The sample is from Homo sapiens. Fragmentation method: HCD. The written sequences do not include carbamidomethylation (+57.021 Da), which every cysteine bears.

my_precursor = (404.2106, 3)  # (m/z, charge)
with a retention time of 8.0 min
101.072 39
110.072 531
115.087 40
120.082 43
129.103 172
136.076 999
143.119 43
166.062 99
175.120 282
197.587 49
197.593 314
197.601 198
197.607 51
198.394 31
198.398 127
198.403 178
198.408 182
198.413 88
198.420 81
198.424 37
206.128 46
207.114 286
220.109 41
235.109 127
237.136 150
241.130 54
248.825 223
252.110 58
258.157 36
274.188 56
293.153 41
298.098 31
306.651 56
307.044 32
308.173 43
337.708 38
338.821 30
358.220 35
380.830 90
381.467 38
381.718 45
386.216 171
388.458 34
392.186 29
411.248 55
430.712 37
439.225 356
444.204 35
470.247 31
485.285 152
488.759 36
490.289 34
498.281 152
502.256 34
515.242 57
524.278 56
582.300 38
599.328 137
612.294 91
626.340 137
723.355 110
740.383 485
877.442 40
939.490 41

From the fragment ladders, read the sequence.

The precursor m/z of 404.2106 at charge 3+ translates to a neutral mass of 1209.610 Da.

y series, C-terminal end first, starting from the mass of water plus a proton (19.018):
y1 175.120: +156.102 = R
y2 274.188: +99.068 = V
y3 411.248: +137.060 = H
y4 498.281: +87.033 = S
y5 626.340: +128.059 = Q
y6 740.383: +114.043 = N
y7 877.442: +137.059 = H
MH+ minus the last y ion: 333.18 = unidentified residues

From these steps alone: [333.18]HNQSHVR.

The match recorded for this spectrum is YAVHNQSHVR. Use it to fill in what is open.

333.18 Da is YAV, whose residues add up to 333.169.
Peptide mass: 1209.600 Da (calculated).

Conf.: 99%
Peak labels: Imm-Q (101.072), Imm-H (110.072), Imm-Y (136.076), y1 (175.120), y3++ (206.128), a2 (207.114), b2 (235.109), internal VH (237.136), y4-NH3++ (241.130), internal HN (252.110), y2 (274.188), y7+++ (293.153), internal AVH (308.173), y3 (411.248), y7-NH3++ (430.712), y7++ (439.225), y8++ (488.759), y4 (498.281), y9++ (524.278), y5 (626.340), y6-NH3 (723.355), y6 (740.383), y7 (877.442)